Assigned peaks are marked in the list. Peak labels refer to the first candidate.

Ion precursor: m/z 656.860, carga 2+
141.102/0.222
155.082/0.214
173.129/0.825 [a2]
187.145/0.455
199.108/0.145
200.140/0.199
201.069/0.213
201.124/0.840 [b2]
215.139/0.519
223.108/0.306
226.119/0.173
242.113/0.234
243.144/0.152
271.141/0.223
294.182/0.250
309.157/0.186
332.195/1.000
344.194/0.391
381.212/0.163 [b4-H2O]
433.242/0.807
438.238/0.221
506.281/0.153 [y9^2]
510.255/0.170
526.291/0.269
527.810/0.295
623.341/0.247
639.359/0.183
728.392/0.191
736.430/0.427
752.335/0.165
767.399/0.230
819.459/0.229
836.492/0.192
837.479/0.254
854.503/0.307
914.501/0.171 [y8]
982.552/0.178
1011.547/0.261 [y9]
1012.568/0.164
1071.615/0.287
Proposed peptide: TVTPAMVEGIYK(+4)
Match confidence: 35%

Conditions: Organism(s): Homo sapiens. Sample details: strain: HAP1; material: cells; dose: 5 µM; time: 4 hours; extract: diGly (ubiquitin remnant) peptide enrichment. Enzyme: trypsin. For these measurements the instrument was Q Exactive Plus and fragmentation was done by HCD.